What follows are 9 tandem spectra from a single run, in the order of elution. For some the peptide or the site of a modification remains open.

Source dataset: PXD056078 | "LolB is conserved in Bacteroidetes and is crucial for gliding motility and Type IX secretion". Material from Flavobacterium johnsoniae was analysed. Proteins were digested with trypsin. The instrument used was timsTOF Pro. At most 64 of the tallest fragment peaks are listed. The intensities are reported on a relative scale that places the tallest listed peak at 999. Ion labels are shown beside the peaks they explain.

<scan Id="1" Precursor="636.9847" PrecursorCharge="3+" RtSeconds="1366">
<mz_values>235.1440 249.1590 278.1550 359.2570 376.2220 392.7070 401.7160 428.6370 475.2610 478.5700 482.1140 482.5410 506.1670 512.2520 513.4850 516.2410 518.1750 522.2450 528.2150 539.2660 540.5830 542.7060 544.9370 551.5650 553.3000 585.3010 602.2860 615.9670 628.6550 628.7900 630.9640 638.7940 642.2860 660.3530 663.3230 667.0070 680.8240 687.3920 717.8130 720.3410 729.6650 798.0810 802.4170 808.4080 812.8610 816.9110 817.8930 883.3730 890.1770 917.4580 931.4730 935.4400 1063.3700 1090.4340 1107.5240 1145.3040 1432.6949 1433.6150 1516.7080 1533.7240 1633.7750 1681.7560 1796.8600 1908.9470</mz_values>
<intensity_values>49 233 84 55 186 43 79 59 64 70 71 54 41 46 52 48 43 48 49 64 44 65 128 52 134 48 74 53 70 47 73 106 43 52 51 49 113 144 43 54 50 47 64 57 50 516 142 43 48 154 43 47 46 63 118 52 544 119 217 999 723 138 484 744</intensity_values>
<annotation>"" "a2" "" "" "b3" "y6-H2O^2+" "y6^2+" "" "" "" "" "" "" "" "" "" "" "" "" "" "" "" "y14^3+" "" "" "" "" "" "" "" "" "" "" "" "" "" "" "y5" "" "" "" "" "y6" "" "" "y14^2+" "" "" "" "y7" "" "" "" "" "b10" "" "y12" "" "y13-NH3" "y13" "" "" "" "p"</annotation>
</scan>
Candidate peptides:
  IYVTGNDKTN[Deamidated]DHVIYR (60%)

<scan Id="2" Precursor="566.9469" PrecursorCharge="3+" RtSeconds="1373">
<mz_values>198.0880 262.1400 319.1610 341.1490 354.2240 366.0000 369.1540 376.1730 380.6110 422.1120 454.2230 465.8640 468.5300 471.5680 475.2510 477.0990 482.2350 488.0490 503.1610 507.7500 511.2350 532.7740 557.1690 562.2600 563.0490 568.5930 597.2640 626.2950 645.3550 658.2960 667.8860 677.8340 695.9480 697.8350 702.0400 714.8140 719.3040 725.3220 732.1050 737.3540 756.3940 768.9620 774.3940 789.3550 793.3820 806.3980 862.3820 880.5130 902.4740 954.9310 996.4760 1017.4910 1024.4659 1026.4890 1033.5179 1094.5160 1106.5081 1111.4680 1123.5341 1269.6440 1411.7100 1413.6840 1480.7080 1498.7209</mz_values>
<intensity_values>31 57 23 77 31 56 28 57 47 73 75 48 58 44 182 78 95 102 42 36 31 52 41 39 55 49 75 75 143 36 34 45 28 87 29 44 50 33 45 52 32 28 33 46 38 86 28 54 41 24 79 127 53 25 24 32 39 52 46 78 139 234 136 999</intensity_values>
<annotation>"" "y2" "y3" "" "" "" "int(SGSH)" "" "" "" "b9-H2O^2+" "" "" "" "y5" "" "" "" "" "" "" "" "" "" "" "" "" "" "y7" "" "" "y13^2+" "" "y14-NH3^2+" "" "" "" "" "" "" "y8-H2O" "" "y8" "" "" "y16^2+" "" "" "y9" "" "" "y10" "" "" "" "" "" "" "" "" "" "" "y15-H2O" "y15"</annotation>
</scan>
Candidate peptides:
  SISGSHLDQEGIVGGDK (98%)
Backbone bonds with an ion: 10 of 16 | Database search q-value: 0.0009

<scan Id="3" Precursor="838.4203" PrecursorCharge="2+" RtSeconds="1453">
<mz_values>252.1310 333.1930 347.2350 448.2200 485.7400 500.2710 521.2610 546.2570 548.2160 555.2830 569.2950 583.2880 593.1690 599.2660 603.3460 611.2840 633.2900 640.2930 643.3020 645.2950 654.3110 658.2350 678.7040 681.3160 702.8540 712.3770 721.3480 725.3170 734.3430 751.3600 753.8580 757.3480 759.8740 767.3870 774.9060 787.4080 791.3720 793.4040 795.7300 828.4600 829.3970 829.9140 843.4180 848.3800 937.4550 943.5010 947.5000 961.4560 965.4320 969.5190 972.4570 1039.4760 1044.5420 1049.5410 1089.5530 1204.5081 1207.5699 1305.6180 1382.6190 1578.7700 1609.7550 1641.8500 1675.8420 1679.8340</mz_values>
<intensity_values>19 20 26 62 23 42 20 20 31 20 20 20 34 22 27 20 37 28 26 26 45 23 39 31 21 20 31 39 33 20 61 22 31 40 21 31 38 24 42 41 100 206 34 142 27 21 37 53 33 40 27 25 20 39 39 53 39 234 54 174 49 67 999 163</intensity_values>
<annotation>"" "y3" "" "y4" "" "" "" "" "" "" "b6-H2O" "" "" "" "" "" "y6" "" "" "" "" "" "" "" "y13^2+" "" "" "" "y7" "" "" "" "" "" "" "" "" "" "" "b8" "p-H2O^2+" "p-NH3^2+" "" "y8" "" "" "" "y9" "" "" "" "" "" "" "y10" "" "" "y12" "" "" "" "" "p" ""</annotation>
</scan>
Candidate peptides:
  AVTVTDQLNTNAN[Deamidated]GTR (85%)
Backbone bonds with an ion: 9 of 15 | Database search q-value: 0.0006 | Species: Flavobacterium johnsoniae

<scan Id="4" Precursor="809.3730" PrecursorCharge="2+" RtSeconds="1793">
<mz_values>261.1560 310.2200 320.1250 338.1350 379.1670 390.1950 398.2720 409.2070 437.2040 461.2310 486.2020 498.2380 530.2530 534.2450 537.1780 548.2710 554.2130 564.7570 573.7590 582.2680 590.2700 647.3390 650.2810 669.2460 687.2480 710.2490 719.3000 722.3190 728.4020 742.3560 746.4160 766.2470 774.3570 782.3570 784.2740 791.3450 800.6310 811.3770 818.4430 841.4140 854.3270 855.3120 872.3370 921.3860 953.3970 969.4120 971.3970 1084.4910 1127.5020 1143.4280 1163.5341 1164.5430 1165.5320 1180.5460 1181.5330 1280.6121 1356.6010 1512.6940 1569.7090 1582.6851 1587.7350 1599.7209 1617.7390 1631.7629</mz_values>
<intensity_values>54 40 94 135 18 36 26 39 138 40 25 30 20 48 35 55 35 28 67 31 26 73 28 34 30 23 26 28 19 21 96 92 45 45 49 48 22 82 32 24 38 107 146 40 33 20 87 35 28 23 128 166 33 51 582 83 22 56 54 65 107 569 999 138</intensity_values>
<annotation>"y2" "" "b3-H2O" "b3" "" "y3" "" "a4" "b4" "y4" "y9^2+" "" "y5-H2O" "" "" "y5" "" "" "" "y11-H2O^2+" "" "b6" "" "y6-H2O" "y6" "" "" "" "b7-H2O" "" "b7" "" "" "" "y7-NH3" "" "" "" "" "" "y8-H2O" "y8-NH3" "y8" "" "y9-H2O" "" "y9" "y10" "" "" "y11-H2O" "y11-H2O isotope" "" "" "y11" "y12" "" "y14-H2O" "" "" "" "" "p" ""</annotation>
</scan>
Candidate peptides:
  SSYVPLVANDSAENK and an aluminium ion in place of three protons (+23.958 Da), position not fixed by the fragments (90%)
Species: Flavobacterium johnsoniae

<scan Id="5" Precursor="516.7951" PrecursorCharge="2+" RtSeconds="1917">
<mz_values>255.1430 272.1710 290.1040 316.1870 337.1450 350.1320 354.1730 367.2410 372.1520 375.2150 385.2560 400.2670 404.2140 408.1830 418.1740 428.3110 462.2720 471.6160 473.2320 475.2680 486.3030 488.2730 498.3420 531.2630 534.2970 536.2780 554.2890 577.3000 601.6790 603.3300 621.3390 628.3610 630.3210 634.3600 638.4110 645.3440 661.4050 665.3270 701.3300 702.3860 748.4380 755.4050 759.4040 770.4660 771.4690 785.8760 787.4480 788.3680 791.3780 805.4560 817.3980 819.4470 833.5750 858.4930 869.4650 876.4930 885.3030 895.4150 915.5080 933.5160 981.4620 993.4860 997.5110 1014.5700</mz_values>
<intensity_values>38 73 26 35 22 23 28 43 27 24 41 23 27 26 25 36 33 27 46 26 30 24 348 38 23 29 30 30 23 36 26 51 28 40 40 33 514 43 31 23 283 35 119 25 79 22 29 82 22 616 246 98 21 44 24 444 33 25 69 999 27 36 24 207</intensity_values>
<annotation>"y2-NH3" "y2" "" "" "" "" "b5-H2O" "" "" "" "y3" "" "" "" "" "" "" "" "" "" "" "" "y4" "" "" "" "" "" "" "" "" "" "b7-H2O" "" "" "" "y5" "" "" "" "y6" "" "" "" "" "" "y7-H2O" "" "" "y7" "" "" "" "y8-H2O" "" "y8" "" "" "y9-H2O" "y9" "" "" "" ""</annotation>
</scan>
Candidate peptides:
  VGAGSYLLPR (99%)
Backbone bonds with an ion: 8 of 9 | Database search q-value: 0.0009

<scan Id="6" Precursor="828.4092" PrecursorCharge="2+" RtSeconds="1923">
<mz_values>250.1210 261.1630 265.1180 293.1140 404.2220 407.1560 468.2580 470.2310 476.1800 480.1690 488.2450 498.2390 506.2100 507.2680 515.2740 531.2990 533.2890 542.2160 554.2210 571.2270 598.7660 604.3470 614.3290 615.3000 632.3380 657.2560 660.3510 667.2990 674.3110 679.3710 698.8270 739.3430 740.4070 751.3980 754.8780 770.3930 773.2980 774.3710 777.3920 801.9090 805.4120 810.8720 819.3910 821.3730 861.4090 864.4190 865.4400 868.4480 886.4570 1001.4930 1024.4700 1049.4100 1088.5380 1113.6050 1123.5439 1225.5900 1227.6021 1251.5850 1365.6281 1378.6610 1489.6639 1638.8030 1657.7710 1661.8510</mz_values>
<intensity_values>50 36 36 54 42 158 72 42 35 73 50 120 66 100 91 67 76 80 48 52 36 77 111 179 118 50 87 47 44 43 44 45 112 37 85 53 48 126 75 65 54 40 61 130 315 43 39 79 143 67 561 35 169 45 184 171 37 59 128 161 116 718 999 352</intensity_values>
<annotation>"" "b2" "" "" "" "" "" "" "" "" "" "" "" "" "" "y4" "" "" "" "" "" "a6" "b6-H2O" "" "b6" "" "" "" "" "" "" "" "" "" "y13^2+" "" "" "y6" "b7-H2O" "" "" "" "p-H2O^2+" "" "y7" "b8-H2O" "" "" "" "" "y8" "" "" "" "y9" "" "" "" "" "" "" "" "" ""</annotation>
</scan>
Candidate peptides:
  FLGNTVYSDQQLN[Deamidated]R (60%)
  FLGNTVYSDQQ[Deamidated]LNR (30%)
  FLGNTVYSDQ[Deamidated]QLNR (5%)

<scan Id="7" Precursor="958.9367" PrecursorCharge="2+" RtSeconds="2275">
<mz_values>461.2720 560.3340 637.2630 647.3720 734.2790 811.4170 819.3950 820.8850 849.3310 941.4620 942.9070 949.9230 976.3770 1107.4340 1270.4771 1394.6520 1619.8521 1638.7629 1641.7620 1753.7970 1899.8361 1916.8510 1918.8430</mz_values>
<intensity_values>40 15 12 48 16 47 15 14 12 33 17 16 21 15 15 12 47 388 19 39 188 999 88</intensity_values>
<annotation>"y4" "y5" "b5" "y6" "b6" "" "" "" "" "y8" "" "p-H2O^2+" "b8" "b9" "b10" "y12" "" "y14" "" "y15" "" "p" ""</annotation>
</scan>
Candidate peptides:
  YDPFNN[Ammonia-loss]NQMYSVNSIK (35%)
  YDPFNNN[Ammonia-loss]QMYSVNSIK (25%)
  YDPFNNNQ[Ammonia-loss]MYSVNSIK (10%)

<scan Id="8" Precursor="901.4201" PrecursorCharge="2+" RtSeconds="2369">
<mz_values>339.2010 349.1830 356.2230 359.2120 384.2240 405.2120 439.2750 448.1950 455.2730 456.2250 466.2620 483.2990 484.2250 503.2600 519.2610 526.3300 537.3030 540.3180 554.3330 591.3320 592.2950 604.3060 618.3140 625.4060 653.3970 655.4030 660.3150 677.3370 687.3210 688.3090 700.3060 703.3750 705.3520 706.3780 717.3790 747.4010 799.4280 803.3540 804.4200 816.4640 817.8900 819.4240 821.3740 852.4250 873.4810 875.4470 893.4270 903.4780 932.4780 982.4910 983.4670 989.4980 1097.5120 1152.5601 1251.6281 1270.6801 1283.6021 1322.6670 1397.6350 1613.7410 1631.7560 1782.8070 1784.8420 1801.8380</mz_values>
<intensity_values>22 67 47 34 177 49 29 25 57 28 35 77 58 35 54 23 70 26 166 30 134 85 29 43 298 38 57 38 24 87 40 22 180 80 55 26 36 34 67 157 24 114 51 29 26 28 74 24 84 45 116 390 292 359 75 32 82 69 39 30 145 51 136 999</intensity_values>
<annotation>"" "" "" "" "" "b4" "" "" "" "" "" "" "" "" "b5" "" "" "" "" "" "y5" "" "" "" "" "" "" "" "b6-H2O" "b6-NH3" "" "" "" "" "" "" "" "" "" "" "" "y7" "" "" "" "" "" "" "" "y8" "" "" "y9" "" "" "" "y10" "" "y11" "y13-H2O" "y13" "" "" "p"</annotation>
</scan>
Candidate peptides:
  VASFNWDYNINETTK (99%)
Backbone bonds with an ion: 7 of 14 | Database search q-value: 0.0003 | Species: Flavobacterium johnsoniae

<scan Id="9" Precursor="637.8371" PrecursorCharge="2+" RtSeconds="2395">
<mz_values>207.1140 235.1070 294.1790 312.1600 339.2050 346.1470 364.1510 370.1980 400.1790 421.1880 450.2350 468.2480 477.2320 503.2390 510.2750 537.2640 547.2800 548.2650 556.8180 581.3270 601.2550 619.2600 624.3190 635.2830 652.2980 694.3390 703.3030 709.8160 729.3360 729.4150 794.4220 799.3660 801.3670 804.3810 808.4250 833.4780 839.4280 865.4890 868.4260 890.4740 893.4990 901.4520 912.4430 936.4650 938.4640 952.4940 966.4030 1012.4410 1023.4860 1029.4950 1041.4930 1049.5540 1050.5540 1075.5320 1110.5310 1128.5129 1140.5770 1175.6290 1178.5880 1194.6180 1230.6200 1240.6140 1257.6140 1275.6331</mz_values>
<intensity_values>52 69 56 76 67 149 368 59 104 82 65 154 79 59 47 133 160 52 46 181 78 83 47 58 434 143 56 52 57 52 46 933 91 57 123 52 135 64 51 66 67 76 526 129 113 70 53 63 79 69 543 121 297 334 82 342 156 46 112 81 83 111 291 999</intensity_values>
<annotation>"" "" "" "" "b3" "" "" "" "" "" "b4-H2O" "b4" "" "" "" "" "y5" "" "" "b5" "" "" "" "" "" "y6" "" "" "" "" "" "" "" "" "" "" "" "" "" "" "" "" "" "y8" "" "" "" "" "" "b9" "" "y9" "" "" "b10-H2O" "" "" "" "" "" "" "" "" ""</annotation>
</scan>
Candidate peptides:
  PQLEIFADDVK (85%)
Backbone bonds with an ion: 6 of 10 | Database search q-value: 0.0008